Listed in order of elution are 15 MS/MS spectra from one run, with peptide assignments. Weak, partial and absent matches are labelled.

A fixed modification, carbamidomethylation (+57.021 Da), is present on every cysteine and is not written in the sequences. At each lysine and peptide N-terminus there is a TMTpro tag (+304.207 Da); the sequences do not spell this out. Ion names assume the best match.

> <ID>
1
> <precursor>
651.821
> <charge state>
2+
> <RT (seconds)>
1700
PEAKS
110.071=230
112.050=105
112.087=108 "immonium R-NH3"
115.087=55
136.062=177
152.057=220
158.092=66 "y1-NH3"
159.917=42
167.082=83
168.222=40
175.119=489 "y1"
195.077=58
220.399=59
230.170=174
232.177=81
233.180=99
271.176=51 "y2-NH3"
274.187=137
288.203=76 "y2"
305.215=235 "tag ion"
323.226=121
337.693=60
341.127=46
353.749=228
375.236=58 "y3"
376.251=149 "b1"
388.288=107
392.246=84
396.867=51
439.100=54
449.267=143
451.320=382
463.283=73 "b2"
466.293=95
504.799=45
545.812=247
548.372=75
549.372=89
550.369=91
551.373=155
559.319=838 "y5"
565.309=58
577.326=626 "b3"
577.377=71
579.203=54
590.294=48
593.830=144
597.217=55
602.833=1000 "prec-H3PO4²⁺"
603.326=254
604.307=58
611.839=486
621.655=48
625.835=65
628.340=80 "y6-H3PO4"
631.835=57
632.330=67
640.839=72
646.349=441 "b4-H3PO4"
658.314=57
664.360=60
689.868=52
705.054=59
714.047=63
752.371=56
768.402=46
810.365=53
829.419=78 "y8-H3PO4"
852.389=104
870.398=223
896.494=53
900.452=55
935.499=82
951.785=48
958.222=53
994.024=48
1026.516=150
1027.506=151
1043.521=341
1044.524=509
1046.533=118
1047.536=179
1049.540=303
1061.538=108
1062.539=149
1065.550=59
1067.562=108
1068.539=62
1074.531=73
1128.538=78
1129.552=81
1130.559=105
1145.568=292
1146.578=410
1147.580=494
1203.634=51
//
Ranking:
1. ASNS(ph)PSSLR (confidence 0.95)

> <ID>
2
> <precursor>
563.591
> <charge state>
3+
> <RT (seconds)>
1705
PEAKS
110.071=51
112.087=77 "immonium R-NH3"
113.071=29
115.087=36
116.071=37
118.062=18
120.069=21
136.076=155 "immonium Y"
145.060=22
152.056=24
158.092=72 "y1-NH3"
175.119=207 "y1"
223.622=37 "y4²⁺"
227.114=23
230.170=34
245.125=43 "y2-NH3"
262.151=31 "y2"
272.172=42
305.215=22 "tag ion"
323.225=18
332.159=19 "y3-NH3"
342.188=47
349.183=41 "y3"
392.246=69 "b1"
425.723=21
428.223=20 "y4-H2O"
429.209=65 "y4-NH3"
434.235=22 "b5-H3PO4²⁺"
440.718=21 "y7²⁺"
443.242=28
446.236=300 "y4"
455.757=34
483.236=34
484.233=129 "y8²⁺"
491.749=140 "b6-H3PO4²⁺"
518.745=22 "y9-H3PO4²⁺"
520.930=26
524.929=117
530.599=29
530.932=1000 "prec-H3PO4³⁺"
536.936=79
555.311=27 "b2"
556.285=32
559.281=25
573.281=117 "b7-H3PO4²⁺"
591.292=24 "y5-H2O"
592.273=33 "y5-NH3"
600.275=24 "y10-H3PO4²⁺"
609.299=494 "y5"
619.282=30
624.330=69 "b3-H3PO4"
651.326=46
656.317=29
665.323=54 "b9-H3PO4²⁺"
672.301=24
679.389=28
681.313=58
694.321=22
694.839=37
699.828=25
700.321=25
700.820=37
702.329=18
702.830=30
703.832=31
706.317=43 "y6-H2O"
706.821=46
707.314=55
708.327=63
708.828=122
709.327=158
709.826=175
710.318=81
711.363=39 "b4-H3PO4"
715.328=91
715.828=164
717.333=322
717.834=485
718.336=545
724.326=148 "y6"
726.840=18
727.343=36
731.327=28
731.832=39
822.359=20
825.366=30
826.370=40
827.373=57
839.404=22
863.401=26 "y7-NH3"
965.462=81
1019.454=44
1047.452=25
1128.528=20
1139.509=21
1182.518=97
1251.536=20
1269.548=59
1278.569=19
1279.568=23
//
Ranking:
1. SYS(ph)SRDYPSSR (confidence 0.95)

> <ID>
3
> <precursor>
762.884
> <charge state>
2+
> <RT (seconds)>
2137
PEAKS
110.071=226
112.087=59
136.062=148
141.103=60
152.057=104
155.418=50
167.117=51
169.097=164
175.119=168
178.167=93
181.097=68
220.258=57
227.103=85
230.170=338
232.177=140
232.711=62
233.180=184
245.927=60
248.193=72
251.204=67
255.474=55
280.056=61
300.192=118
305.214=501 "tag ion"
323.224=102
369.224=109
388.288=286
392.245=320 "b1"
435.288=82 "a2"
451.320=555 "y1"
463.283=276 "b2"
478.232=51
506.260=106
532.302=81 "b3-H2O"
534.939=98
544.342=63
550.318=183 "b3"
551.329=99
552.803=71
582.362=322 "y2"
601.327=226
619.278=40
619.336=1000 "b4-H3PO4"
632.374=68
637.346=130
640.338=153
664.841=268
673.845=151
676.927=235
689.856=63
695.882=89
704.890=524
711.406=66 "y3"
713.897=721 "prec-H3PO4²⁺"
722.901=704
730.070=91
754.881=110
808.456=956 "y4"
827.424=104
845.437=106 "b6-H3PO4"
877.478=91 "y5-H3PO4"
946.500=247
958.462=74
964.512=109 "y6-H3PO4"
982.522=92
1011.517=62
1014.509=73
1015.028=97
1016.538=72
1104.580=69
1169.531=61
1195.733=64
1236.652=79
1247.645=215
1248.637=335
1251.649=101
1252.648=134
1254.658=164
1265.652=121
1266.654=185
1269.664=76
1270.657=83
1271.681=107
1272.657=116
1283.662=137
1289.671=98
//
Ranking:
1. SASS(ph)PEMK (confidence 0.98)

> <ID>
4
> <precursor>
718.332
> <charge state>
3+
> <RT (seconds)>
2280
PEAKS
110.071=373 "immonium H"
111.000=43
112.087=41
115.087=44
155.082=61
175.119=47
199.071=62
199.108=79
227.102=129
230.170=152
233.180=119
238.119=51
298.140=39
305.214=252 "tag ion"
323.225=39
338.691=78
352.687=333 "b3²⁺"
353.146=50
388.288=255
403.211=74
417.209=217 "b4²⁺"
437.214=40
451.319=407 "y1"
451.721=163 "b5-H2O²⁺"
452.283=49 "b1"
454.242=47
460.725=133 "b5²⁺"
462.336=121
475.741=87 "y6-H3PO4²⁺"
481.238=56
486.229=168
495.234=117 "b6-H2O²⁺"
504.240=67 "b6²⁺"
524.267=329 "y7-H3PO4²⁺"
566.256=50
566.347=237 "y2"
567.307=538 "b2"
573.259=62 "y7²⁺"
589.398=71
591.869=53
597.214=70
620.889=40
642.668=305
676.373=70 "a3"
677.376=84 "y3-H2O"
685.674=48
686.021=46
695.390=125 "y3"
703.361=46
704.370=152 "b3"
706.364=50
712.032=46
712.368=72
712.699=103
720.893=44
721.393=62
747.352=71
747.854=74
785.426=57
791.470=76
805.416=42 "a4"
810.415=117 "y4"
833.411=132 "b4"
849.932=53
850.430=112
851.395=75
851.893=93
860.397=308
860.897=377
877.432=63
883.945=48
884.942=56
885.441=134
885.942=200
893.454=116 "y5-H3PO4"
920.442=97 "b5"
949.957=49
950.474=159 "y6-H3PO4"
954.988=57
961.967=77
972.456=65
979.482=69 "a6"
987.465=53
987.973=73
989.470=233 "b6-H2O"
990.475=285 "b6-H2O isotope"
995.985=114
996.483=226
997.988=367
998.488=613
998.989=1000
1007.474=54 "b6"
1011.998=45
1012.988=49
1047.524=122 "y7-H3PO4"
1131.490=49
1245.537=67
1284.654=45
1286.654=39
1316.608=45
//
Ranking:
1. FDHESSPGT(ph)DEDK picked at isotope +1 (confidence 0.99)

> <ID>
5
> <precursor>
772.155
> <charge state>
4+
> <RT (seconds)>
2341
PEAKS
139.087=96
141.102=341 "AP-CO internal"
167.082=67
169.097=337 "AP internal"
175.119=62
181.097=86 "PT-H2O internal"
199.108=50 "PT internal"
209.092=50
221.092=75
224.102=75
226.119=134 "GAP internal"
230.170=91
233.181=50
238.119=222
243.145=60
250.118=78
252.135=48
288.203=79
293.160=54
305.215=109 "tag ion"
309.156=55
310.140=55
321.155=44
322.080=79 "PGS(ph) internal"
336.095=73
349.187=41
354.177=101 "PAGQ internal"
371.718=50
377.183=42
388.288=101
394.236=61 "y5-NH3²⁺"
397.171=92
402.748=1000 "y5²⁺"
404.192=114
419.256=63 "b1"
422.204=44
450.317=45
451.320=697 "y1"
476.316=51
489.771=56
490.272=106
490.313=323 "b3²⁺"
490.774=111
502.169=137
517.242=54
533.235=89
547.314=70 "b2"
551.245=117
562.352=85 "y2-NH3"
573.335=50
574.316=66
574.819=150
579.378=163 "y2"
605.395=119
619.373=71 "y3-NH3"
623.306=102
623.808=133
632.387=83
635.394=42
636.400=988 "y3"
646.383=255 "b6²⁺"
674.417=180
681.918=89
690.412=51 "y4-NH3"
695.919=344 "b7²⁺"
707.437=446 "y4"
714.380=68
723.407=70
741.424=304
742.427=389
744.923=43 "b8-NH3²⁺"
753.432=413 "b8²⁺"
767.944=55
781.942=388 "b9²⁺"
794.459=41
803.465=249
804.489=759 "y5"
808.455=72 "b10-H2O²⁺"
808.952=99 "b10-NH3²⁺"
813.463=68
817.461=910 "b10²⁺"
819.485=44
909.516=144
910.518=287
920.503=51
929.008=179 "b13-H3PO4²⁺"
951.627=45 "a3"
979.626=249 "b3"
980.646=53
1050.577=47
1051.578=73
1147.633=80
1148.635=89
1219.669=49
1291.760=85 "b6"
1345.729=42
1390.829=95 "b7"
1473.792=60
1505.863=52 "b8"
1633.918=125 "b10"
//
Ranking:
1. NQKPSQVN(deam)GAPGS(ph)PTEPAGQK (confidence 0.90)

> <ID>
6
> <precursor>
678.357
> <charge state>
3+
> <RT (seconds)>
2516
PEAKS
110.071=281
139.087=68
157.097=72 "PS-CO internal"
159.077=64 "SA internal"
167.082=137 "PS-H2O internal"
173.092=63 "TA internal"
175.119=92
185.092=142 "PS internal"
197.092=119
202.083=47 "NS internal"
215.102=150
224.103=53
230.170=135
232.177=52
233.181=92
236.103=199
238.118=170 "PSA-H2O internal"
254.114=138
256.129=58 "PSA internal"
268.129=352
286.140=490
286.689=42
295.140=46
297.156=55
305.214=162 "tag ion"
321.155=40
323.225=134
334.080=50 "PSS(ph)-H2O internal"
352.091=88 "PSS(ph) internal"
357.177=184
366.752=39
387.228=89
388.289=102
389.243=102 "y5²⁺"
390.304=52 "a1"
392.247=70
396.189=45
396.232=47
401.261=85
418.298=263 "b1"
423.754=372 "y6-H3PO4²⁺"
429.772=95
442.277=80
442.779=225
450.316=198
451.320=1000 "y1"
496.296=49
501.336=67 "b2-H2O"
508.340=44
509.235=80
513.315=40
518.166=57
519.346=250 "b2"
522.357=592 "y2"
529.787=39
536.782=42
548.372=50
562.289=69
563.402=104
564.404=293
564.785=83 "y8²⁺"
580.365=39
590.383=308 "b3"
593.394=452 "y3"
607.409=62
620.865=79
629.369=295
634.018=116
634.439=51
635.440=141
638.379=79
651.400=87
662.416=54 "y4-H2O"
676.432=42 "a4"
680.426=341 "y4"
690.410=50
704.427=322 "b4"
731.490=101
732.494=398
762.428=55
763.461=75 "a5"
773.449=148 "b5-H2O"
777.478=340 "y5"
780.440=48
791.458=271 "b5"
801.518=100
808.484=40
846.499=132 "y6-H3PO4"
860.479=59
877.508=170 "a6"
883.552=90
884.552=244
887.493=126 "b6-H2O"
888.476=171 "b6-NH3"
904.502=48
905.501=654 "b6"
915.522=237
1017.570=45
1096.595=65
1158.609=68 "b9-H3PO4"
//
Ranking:
1. LTANSNPSS(ph)PSAAK (confidence 0.90)
2. LTANSNPS(ph)SPSAAK (confidence 0.05)

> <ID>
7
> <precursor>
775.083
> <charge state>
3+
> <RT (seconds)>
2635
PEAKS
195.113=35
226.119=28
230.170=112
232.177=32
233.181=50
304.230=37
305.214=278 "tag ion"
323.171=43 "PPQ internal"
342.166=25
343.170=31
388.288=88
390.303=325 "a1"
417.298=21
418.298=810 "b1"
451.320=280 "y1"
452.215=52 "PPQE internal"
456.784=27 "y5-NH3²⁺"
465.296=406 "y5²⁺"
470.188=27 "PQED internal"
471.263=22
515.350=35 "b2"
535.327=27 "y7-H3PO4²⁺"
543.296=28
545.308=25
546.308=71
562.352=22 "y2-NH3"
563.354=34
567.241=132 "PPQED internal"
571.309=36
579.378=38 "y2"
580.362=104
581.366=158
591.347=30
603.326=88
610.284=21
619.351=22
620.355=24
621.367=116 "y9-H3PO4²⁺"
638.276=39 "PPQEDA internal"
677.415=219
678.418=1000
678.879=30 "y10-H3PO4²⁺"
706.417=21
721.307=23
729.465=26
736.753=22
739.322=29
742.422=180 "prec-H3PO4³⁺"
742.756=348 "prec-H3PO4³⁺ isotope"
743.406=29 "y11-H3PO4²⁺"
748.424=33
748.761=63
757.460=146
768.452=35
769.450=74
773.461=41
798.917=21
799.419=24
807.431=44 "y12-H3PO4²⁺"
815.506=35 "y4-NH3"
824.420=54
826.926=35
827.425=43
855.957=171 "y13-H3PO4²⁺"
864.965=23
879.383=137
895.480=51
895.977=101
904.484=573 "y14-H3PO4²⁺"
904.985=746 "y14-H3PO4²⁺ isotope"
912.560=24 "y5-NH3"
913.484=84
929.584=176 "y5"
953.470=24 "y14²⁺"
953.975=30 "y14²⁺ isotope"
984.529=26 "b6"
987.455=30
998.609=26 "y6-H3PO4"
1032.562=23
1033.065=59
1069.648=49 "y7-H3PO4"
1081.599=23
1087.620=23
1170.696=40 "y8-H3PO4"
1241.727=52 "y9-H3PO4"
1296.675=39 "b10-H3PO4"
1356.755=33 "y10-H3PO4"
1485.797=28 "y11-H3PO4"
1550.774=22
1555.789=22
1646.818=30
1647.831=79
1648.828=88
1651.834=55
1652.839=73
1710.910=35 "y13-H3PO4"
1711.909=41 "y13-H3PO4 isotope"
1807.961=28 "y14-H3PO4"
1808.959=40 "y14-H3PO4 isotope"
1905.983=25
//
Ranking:
1. LPPQEDATAS(ph)PPRQK (confidence 0.99)

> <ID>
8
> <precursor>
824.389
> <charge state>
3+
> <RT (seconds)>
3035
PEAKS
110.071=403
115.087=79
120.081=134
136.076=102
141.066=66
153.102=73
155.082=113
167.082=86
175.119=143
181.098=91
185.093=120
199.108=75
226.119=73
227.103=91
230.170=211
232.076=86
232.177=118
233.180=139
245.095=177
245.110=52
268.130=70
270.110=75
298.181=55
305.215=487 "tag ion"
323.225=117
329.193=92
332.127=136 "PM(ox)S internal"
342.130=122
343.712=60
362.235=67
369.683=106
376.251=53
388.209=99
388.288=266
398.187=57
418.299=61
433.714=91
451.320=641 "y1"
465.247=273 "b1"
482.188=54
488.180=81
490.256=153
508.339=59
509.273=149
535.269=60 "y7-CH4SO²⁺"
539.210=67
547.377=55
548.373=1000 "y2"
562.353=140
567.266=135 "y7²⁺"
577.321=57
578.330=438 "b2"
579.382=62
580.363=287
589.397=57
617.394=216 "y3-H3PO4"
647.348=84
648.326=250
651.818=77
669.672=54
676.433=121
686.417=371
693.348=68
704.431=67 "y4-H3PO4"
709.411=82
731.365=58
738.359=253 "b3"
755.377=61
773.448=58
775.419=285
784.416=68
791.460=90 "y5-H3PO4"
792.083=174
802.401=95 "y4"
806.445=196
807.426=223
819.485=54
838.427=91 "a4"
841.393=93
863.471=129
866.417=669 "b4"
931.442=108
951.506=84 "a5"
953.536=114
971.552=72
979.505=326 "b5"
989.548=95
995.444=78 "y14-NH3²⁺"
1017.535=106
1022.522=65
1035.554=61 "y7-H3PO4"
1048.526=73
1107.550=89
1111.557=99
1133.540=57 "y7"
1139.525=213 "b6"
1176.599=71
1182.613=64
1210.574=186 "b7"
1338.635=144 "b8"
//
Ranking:
1. CLCQLCAQPM(ox)SSS(ph)PK (confidence 0.90)
2. CLCQLCAQPM(ox)SS(ph)SPK (confidence 0.05)

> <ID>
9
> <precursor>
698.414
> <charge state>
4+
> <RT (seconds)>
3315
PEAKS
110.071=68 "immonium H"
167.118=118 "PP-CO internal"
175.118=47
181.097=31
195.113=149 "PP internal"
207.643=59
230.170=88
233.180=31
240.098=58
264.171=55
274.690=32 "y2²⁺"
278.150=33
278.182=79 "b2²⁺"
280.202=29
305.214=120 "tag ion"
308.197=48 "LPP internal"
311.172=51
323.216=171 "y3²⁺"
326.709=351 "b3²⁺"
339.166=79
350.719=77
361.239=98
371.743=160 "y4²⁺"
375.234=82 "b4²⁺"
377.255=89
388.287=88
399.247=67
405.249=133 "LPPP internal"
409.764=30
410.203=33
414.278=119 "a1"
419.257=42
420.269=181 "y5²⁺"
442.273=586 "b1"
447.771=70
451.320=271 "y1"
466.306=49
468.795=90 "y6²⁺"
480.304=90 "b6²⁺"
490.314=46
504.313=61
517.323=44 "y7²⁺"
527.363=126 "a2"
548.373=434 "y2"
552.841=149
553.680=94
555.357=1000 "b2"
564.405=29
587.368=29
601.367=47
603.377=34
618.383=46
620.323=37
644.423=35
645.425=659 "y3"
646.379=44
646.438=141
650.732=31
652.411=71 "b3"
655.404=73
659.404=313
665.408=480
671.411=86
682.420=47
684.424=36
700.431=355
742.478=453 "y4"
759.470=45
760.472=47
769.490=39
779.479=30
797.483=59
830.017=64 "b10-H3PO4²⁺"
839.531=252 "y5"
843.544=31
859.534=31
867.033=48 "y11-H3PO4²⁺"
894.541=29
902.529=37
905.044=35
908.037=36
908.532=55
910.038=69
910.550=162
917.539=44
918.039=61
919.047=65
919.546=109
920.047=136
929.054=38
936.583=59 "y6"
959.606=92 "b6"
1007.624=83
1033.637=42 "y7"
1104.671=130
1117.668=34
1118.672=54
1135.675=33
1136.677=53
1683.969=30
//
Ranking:
1. HLPPPLPS(ph)KTPPPPPPK picked at isotope +1 (confidence 0.60)
2. HLPPPLPSKT(ph)PPPPPPK picked at isotope +1 (confidence 0.35)

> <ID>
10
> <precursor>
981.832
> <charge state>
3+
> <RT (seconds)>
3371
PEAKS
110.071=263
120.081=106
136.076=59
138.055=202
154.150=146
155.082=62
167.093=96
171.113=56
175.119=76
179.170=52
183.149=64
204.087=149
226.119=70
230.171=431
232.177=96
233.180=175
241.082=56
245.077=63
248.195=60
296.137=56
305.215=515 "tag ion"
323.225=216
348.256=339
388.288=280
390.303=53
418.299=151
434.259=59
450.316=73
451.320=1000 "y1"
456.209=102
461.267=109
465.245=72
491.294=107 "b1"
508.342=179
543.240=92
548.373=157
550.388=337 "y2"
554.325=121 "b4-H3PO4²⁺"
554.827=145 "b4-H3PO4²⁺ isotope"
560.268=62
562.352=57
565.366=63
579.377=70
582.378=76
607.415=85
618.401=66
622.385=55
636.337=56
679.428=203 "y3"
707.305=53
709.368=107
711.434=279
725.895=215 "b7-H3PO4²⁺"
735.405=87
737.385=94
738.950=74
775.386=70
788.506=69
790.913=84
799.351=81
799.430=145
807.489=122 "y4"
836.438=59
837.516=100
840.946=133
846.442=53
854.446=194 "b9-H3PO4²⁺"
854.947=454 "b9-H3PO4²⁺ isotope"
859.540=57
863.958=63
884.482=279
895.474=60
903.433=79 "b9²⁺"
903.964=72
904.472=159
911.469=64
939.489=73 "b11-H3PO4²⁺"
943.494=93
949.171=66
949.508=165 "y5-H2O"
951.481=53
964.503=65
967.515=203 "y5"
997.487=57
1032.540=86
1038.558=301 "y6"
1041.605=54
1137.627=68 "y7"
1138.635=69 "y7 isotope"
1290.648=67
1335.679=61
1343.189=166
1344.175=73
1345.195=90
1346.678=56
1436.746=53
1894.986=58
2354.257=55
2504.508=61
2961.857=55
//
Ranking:
1. WKS(ph)DEVDEQVACQEVK picked at isotope +1 (confidence 0.99)

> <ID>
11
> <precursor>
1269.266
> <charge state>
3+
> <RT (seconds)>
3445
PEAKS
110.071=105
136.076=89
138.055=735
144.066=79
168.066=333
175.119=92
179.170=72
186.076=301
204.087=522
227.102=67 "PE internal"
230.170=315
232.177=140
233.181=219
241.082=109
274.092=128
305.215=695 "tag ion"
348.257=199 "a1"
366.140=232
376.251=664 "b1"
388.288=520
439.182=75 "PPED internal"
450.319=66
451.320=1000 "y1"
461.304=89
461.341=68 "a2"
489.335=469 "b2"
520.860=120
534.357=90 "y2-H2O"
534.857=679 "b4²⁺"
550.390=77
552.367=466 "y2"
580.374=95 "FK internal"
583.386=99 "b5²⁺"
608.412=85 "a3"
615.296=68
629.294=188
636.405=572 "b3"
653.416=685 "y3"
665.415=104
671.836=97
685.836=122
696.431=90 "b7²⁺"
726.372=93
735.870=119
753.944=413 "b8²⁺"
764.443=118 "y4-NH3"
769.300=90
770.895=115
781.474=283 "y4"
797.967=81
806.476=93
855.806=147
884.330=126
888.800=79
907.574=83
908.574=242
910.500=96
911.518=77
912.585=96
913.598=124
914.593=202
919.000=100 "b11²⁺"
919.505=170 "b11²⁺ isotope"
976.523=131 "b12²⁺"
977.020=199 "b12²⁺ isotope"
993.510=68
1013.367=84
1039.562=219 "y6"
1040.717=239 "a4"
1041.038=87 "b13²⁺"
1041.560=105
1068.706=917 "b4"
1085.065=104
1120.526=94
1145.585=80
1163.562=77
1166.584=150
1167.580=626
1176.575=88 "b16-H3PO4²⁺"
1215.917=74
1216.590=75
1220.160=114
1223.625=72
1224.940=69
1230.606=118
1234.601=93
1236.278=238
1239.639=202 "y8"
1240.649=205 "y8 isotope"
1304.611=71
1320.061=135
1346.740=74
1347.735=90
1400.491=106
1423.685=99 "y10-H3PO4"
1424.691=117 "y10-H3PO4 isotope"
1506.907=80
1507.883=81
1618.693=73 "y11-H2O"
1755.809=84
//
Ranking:
1. ALFKPPEDSQDDESDS(ph)DAEEEQTTK picked at isotope +2 (confidence 0.75)
2. ALFKPPEDSQDDES(ph)DSDAEEEQTTK picked at isotope +2 (confidence 0.25)

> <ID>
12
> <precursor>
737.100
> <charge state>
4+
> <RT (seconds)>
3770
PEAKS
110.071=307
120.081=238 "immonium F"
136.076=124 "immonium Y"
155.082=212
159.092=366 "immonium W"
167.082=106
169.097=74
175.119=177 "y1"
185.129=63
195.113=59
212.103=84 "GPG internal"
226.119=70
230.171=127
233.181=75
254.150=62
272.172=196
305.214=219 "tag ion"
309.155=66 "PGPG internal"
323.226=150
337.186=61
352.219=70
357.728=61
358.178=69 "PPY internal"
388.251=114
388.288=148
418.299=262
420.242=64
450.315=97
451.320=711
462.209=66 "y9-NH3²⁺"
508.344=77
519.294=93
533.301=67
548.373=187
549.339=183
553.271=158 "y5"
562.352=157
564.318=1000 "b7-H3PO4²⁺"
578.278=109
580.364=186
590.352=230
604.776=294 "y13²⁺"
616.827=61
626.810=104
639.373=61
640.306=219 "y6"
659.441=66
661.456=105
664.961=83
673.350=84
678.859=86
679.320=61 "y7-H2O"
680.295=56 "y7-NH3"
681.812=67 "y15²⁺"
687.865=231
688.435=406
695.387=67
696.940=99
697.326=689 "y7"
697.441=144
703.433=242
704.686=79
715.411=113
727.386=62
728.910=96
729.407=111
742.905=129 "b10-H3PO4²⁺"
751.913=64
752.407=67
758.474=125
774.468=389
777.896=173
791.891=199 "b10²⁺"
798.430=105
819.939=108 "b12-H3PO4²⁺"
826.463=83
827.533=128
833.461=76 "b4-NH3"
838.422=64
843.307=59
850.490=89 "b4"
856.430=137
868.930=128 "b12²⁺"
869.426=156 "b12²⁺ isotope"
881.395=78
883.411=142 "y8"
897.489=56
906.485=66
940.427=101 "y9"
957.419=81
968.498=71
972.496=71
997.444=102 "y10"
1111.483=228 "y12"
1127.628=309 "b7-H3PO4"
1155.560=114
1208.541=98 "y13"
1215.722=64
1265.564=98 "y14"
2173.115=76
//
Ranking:
1. QNFRPPT(ph)PPYPGPGGGGWGSGSSFR picked at isotope +1 (confidence 0.99)

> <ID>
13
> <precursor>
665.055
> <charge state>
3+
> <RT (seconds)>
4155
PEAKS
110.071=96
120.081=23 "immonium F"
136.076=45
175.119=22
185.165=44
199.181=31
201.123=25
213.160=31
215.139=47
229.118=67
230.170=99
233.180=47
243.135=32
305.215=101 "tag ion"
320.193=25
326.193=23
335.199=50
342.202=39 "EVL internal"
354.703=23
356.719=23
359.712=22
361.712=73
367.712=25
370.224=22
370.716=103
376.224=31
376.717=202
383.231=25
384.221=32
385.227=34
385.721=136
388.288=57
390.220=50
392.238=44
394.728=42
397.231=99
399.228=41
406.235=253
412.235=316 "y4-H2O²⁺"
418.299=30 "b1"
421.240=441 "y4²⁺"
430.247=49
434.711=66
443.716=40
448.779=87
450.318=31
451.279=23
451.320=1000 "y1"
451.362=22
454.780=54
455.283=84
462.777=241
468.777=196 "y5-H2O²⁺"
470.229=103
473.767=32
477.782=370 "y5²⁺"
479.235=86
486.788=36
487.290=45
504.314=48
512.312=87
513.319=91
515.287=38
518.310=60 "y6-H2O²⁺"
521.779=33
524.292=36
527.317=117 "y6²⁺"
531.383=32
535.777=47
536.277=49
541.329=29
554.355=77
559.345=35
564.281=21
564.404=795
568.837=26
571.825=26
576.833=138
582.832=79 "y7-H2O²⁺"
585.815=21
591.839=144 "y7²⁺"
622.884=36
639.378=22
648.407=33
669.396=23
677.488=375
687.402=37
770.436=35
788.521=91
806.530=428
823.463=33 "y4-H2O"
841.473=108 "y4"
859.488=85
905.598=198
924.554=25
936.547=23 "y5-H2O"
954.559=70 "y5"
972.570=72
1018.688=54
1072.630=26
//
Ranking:
1. LVLT(ph)EVLFNEK (confidence 0.35)

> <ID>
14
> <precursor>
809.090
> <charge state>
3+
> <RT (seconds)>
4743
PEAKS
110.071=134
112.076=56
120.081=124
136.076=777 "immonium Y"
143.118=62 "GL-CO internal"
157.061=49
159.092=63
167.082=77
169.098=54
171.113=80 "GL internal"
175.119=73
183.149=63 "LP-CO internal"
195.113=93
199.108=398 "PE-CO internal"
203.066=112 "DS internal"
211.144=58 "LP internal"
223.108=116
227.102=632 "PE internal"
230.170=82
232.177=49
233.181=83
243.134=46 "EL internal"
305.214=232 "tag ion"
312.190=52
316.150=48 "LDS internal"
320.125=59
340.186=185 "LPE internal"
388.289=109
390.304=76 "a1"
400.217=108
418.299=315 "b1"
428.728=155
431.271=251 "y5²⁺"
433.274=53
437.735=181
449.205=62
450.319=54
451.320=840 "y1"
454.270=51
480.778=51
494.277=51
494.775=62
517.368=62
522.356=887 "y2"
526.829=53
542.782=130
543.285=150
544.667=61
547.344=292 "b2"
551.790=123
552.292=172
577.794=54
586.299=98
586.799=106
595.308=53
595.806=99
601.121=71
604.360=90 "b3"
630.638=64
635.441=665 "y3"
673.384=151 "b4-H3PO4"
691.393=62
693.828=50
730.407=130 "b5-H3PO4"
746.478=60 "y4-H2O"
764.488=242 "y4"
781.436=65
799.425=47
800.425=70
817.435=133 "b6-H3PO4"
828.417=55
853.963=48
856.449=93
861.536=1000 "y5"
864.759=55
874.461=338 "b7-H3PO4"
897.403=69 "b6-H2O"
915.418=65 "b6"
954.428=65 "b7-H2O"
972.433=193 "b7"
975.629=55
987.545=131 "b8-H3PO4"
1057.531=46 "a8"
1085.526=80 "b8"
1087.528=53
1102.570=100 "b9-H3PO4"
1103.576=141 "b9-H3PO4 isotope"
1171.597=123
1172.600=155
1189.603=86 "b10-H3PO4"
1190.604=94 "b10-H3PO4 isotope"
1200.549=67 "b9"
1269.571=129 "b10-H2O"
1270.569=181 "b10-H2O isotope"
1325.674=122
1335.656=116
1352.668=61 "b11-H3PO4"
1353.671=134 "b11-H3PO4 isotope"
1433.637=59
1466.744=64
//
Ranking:
1. LEGS(ph)GSGLDSYLPELAK picked at isotope +1 (confidence 0.90)
2. LEGSGS(ph)GLDSYLPELAK picked at isotope +1 (confidence 0.10)

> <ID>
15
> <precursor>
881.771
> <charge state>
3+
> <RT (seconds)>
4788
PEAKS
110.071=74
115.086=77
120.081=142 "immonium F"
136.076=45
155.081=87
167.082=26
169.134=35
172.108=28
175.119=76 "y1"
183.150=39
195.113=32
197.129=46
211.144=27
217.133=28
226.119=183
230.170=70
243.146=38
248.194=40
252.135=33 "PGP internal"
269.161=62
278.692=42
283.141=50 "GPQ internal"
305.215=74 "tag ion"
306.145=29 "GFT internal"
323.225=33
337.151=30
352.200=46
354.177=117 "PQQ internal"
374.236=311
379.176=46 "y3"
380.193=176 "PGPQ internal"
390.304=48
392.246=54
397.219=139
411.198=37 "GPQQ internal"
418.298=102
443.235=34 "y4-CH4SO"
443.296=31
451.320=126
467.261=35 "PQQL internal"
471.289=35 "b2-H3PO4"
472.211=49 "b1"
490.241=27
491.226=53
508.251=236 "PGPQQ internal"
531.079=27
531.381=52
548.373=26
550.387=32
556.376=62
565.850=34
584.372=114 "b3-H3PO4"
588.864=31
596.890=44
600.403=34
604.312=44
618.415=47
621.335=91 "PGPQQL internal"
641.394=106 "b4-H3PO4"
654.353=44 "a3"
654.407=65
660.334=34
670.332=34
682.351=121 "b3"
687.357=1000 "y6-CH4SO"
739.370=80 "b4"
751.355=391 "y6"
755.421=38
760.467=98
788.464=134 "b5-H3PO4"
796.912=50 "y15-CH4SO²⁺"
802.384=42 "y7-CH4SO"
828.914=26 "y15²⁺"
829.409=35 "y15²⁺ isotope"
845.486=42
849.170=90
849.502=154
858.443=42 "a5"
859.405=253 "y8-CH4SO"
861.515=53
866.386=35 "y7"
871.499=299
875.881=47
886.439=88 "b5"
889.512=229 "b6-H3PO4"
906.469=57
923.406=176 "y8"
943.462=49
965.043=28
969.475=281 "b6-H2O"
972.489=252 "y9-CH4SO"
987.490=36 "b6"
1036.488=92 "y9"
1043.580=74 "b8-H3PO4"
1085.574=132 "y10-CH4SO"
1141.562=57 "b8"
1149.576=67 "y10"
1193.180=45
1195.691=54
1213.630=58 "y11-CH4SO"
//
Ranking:
1. S(ph)PIGFTPGPQQLLGDPFQGM(ox)R (confidence 0.99)

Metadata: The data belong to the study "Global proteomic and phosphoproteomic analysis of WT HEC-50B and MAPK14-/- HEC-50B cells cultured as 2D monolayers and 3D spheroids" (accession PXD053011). Species of origin: Homo sapiens. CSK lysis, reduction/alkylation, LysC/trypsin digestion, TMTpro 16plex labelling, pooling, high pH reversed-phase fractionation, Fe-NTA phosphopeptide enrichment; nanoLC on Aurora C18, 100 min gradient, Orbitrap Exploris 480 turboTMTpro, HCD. Conditions of this sample: strain: HEC-50B; material: cells; time: 12 days culture; extract: phosphopeptides (Fe-NTA enrichment); mixed conditions: wild type and MAPK14 knockout, 2D monolayer and 3D spheroid; fraction: 1. The protease here was trypsin. Instrument: Orbitrap Exploris 480 (fragmentation by HCD).